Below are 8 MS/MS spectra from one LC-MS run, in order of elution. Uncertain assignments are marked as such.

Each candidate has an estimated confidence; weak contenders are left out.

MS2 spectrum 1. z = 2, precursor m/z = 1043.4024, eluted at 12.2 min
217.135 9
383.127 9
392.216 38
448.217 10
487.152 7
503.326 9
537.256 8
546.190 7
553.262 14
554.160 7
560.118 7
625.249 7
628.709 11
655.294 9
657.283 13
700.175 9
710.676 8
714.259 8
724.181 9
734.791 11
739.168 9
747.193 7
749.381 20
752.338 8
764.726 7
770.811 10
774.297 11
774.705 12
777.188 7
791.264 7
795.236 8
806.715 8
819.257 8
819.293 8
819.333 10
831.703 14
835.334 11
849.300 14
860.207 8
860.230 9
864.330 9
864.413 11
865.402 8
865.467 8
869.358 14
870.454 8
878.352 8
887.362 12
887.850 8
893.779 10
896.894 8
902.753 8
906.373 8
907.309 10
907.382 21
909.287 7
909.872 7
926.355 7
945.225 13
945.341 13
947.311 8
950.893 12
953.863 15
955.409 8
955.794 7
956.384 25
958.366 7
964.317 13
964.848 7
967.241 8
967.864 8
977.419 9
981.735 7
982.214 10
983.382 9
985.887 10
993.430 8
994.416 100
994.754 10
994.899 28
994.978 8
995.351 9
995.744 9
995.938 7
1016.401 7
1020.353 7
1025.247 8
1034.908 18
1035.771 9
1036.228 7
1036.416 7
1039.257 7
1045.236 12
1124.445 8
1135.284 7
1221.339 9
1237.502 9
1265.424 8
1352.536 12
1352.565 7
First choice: S(ph)KSYSTDDEEDTQQSTGK, 0.70; or SKS(ph)YSTDDEEDTQQSTGK, 0.20
Matched peaks (first sequence):
y4: 392.22
y7: 749.38
y8: 864.41
y9: 993.43
y11: 1237.50
y12: 1352.54
y14^2: 770.81
b3: 383.13
b4: 546.19
b7: 849.30
b8: 964.32
y16-NH3^2: 887.36
y17-H2O^2: 950.89
b4-H3PO4: 448.22
b8-NH3: 947.31
b10-H3PO4: 1124.45
b13-H3PO4^2: 734.79
precursor-H3PO4^2: 994.42
precursor-NH3^2: 1034.91

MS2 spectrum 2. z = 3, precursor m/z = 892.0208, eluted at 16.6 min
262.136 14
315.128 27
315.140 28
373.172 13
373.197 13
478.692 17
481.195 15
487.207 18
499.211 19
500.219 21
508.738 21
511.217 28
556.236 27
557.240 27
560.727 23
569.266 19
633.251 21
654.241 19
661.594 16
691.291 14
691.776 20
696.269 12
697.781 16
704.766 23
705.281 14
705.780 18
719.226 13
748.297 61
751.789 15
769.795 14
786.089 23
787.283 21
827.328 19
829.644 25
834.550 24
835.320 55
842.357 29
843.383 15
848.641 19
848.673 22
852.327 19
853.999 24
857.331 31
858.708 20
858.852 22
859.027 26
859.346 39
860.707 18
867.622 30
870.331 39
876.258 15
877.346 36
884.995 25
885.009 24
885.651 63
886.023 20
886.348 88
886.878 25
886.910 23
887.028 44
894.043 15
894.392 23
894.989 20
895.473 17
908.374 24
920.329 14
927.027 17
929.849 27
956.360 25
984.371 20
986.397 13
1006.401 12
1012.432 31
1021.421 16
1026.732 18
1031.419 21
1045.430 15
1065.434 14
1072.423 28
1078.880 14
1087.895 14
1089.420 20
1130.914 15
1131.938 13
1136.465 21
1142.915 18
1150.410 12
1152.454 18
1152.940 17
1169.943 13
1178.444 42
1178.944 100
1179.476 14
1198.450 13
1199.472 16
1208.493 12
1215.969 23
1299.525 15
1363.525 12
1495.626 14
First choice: NGSLDS(ph)PGKQDTEEDEEEDEKDK, 0.98
Molecular formula: C102H161N28O54P
Explained intensity: 25%
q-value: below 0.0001
Matched peaks:
y2: 262.14
y8: 1021.42
y8^2: 511.22
y9: 1136.47
y10^2: 633.25
y11^2: 697.78
y12^2: 748.30
y20^2: 1208.49
b5: 487.21
b11: 1179.48
b13^2: 705.28
b14^2: 769.80
b15^2: 827.33
b17^2: 956.36
b20^2: 1142.92
y6-H2O^2: 373.17
y18-H3PO4^2: 1045.43
y20-H2O^2: 1199.47
b6-H3PO4: 556.24
b13-H2O^2: 696.27
b21-NH3^2: 1198.45
precursor-H3PO4^3: 859.35
precursor-H2O^3: 886.02
precursor-NH3^3: 886.35
b13^2 iso1: 705.78

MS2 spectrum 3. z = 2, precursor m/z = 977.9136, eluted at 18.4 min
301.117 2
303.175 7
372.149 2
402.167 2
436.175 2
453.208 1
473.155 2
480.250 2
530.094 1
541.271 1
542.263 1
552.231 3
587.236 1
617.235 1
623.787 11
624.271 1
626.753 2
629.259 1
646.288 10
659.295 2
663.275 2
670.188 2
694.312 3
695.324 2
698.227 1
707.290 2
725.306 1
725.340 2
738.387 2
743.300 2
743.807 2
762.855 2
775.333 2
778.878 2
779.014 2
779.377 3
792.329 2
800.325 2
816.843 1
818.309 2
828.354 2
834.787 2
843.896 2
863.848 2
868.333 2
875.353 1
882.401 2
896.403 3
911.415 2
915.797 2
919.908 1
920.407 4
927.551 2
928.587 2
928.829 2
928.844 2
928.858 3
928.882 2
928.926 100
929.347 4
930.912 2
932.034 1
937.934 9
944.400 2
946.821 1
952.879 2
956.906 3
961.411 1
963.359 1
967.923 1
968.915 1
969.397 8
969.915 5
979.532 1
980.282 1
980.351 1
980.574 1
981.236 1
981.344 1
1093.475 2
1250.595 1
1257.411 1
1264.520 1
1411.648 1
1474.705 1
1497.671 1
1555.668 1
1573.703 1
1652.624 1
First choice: GNEAVAS(ph)RDLSENNDQR, 0.99
Molecular formula: C72H120N27O35P
Explained intensity: 56%
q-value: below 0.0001
Matched peaks:
y2: 303.18
y5: 646.29
y6: 775.33
y10^2: 623.79
y11^2: 707.29
y13^2: 792.33
b3: 301.12
b4: 372.15
b6: 542.26
b10: 1093.48
b15: 1652.62
y5-NH3: 629.26
y14-H3PO4^2: 778.88
b5-H2O: 453.21
b9-H3PO4: 882.40
b9-NH3: 963.36
b15-NH3^2: 818.31
precursor-H3PO4^2: 928.93
precursor-H2O^2: 968.92
precursor-NH3^2: 969.40
y14-H3PO4^2 iso1: 779.38

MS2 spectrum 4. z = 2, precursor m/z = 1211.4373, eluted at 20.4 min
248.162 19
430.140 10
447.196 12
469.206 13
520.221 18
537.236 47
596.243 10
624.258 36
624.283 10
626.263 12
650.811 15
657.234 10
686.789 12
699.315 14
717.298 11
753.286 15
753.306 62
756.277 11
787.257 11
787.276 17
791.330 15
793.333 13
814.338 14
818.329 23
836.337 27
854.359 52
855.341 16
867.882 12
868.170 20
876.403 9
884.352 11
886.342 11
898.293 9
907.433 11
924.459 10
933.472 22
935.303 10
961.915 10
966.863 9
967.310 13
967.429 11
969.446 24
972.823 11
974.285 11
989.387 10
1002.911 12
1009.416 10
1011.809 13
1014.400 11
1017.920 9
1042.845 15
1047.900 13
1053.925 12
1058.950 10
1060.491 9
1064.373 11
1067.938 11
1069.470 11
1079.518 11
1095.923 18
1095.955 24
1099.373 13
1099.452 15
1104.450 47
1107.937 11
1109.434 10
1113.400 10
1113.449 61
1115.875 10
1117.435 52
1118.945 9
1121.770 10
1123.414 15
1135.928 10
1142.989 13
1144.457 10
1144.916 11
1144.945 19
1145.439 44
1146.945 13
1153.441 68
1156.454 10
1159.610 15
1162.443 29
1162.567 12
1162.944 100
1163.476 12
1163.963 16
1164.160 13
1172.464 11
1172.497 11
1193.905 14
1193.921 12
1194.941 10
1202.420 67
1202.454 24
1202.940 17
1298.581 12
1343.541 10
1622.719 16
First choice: ETTC(cam)S(ph)KES(ph)NEELTESC(cam)ETK, 0.50; or ET(ph)TC(cam)SKES(ph)NEELTESC(cam)ETK, 0.20; or ETT(ph)C(cam)SKES(ph)NEELTESC(cam)ETK, 0.20
Matched peaks (first sequence):
y2: 248.16
y4: 537.24
y5: 624.26
y6: 753.31
y7: 854.36
y8: 967.43
b6: 787.28
y7-H2O: 836.34
b7-H3PO4: 818.33
b7-H2O: 898.29
b9-H3PO4: 1099.37
precursor-H3PO4^2: 1162.44
precursor-H2O^2: 1202.42
precursor-NH3^2: 1202.94

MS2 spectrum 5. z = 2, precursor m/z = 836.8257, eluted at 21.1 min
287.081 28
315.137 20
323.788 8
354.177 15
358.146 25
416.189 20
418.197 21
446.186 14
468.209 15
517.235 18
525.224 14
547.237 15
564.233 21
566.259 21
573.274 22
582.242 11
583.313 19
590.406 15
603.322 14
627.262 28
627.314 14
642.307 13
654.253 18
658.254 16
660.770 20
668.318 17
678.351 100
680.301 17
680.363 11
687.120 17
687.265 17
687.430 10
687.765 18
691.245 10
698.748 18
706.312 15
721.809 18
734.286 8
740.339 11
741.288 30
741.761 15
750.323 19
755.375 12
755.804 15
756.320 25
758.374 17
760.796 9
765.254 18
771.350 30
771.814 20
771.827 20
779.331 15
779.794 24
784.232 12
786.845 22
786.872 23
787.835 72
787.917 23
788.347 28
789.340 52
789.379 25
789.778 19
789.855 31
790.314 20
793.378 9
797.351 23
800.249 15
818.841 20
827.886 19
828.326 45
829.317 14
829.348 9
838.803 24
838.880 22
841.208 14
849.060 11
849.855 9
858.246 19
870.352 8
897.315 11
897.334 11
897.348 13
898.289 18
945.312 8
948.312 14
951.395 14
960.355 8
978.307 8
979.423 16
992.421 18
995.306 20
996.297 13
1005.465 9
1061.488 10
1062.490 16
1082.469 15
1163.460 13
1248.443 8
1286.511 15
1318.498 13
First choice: YHGHSMS(ph)DPGVSYR, 0.65; or YHGHS(ph)MSDPGVSYR, 0.20
Matched peaks (first sequence):
y6: 678.35
y7: 793.38
y11^2: 658.25
b3: 358.15
b5: 582.24
b8: 995.31
b11: 1248.44
y13-H3PO4^2: 706.31
b5-H2O: 564.23
b8-H3PO4: 897.33
precursor-H3PO4^2: 787.84

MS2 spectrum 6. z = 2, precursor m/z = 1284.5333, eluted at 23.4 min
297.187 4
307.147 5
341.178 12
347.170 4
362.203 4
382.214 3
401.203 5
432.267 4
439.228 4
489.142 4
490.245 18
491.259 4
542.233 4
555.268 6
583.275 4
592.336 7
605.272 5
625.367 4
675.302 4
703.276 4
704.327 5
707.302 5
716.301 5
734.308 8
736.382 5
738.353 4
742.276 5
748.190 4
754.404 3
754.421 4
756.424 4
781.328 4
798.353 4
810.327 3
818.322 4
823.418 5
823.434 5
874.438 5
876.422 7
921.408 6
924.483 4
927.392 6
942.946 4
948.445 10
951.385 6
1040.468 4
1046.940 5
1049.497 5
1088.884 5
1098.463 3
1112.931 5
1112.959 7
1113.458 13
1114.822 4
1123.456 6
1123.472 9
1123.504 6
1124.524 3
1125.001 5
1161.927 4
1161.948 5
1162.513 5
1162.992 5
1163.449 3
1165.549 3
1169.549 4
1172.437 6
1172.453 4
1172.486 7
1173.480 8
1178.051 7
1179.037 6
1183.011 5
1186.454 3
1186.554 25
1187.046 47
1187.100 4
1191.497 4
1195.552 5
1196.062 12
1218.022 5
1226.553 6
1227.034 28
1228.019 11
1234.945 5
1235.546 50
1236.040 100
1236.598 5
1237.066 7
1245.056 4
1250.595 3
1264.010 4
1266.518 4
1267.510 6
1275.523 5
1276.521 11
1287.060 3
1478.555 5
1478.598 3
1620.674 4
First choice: KPDGVKES(ph)TES(ph)SNTTIEDEDVK, 0.45; or KPDGVKES(ph)TESS(ph)NTTIEDEDVK, 0.30; or KPDGVKES(ph)T(ph)ESSNTTIEDEDVK, 0.05; or none of these, 0.20
Matched peaks (first sequence):
y4: 490.25
y5: 605.27
y6: 734.31
y8: 948.45
y9: 1049.50
y11: 1250.60
b3: 341.18
b6: 625.37
b7: 754.40
b8: 921.41
b12^2: 703.28
b20^2: 1161.95
y6-H2O: 716.30
y20-NH3^2: 1163.45
b8-H3PO4: 823.43
b9-H3PO4: 924.48
b20-H3PO4^2: 1112.96
b21-H3PO4^2: 1162.51
precursor-H3PO4^2: 1235.55
precursor-H2O^2: 1275.52
internal-EDED: 489.14
b20-H3PO4^2 iso1: 1113.46
precursor-H3PO4^2 iso1: 1236.04

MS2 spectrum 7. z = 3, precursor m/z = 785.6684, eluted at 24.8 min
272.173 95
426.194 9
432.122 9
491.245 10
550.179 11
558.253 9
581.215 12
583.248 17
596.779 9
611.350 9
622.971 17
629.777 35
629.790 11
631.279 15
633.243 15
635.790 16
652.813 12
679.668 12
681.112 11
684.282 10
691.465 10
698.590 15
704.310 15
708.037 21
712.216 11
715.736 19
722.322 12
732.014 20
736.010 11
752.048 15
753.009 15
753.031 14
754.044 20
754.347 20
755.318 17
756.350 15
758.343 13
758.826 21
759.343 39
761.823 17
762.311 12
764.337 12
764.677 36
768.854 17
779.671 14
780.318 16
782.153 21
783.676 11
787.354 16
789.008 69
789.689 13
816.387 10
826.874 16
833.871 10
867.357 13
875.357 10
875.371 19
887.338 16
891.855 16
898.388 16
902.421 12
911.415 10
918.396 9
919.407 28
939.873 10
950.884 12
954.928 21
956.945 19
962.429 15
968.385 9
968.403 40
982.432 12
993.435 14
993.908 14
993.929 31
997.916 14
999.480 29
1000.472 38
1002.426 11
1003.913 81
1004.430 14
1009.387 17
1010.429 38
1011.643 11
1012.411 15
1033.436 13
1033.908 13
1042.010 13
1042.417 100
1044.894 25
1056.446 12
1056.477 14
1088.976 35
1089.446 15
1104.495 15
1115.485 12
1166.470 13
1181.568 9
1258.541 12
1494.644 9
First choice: M(ox)PTQSEEEKLS(ph)PSPTTEDPR, 0.90
Molecular formula: C93H152N25O42PS
Explained intensity: 23%
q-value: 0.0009
Matched peaks:
y2: 272.17
y8: 902.42
y9: 999.48
y10: 1166.47
y13^2: 768.85
y18^3: 704.31
y19^2: 1104.50
b18^2: 1042.42
y11-H2O^2: 631.28
b11-H3PO4^2: 629.79
b13-H2O^2: 761.82
b13-NH3^2: 762.31
b18-H3PO4^2: 993.44
b18-NH3^2: 1033.91
precursor-H3PO4^3: 753.01
precursor-H2O^3: 779.67
b18-H3PO4^2 iso1: 993.93

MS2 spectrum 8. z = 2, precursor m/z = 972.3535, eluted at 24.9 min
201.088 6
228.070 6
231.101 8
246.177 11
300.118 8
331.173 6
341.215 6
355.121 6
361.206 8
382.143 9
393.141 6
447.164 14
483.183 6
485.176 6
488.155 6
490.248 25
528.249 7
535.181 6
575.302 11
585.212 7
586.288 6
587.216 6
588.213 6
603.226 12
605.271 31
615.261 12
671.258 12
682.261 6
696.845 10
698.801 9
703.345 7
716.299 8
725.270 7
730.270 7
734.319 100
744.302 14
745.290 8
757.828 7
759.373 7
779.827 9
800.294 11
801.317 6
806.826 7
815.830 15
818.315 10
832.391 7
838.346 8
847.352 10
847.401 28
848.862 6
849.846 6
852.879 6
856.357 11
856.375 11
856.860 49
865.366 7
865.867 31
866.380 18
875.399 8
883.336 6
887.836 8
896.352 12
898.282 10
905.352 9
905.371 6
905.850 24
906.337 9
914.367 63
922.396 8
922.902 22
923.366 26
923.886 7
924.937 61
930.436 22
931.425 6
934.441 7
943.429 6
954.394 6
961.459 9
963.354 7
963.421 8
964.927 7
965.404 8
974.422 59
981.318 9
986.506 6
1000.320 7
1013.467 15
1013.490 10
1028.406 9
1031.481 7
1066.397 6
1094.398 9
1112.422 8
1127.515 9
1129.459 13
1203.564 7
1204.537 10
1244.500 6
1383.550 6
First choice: ESTES(ph)SNTT(ph)IEDEDVK, 0.60; or ESTESS(ph)NTT(ph)IEDEDVK, 0.20; or ES(ph)TESSNTT(ph)IEDEDVK, 0.10; or EST(ph)ESSNTT(ph)IEDEDVK, 0.05
Matched peaks (first sequence):
y2: 246.18
y3: 361.21
y4: 490.25
y5: 605.27
y6: 734.32
y7: 847.40
y8: 1028.41
y9: 1129.46
b4: 447.16
y6-H2O: 716.30
y8-H3PO4: 930.44
y9-H3PO4: 1031.48
b3-H2O: 300.12
b6-H3PO4: 603.23
b8-H3PO4: 818.32
b8-H2O: 898.28
b10-H3PO4: 1112.42
precursor-H3PO4^2: 923.37
precursor-H2O^2: 963.35

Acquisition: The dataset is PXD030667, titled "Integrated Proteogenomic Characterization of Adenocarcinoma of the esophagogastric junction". The sample was taken from Homo sapiens. Protease for the digest: trypsin. The peptides were measured on autoflex.